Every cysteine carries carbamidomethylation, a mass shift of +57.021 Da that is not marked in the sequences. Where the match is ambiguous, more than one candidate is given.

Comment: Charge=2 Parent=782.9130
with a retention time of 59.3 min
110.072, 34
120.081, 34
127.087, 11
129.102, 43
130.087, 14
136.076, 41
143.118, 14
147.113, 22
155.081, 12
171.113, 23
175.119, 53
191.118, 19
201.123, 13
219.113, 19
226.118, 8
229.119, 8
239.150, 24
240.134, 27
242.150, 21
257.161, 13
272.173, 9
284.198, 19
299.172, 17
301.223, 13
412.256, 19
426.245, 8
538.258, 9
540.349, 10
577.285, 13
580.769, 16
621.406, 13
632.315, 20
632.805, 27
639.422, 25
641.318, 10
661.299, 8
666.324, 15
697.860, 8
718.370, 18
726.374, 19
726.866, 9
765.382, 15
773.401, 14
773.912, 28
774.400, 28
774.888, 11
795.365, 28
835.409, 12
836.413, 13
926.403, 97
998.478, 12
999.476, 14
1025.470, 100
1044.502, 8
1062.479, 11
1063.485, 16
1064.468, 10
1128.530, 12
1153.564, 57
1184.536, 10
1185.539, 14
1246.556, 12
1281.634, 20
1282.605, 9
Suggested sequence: LGIQKVMEQTFDR
Match probability: 99%
Molecular formula: C68H113N19O21S
Share of listed intensity explained: 56%
Backbone bonds with an ion: 10 of 12
Protein match: Arginase-2, mitochondrial (Arg2, O08691)
Species: Mus musculus
Measured neutral mass: 1563.811 Da
Stretches of unproven order: T10-D12
Assignments: 175.119 y1, 538.258 y4, 666.324 y5, 795.365 y6, 926.403 y7, 1025.470 y8, 1153.564 y9, 577.285 y9++, 1281.634 y10, 641.318 y10++, 697.860 y11++, 726.374 y12++, 171.113 b2, 284.198 b3, 412.256 b4, 540.349 b5, 639.422 b6, 632.315 y10-H2O++, 632.805 y10-NH3++, 621.406 b6-H2O, 143.118 a2, 773.912 p-H2O++, 774.400 p-NH3++, 242.150 internal IQ, 257.161 internal QK, 299.172 internal GIQ, 120.081 imm. F

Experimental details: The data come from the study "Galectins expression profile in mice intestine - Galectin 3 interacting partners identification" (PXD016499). Organism of origin: Mus musculus. Sample details: strain: C57BL/6; material: jejunum enterocytes. The proteins were cleaved with trypsin. Fragmentation | HCD.